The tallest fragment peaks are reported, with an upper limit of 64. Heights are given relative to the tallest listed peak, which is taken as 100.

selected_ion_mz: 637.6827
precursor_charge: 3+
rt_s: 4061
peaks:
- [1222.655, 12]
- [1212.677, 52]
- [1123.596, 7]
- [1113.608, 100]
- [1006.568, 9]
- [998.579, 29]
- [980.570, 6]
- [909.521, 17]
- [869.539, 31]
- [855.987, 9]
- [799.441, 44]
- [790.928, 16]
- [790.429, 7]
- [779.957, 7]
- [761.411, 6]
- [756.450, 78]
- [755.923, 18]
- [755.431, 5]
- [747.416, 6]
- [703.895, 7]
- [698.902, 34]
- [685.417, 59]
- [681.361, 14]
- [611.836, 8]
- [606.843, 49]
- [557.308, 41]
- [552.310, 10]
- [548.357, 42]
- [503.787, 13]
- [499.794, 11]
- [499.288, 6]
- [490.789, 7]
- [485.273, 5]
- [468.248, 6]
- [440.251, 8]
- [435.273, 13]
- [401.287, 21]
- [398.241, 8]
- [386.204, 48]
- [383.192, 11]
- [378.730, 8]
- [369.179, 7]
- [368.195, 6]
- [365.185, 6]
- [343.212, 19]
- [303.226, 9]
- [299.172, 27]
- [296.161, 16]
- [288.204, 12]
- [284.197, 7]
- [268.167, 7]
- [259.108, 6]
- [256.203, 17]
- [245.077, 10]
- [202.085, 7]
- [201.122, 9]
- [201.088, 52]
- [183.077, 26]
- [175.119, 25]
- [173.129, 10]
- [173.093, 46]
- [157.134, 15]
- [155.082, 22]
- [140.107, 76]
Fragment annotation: 173.093 is a2; 173.129 is int(LS-CO); 175.119 is y1; 183.077 is b2-H2O; 201.088 is b2; 201.122 is int(LS); 245.077 is int(DE); 256.203 is int(K[+56.0262]V-CO); 284.197 is int(K[+56.0262]V); 288.204 is y2; 296.161 is b3-H2O; 299.172 is int(NK[+56.0262]); 343.212 is y5^2; 368.195 is int(SNK[+56.0262]-H2O); 378.730 is y6^2; 383.192 is b4-H2O; 386.204 is int(SNK[+56.0262]); 398.241 is int(NK[+56.0262]V); 401.287 is y3; 435.273 is y7^2; 485.273 is int(SNK[+56.0262]V); 490.789 is y8-H2O^2; 499.288 is int(LSNK[+56.0262]); 499.794 is y8^2; 548.357 is y4; 557.308 is y9^2; 606.843 is y10^2; 681.361 is b6-H2O; 685.417 is y5; 698.902 is y11^2; 747.416 is y12-NH3^2; 755.923 is y12^2; 756.450 is y6; 790.429 is y13-H2O^2; 790.928 is y13-NH3^2; 799.441 is y13^2; 855.987 is y14^2; 869.539 is y7; 980.570 is y8-H2O; 998.579 is y8; 1113.608 is y9; 1212.677 is y10
Match: EALSNK[+56.0262]VDELAHFLLR
Confidence: highly likely, 90%
Molecular formula: C86H139N23O26
Intensity explained: 80%
Cleavages seen: 14 of 15
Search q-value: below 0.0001
Observed mass: 1910.026 Da
Order taken from the database: E1-A2

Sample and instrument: This sample is of Homo sapiens origin. Conditions of this sample: strain: U2OS; material: cells (histone gel bands from total extract). The peptides come from proteins digested with trypsin. Acquired on Q Exactive HF with HCD.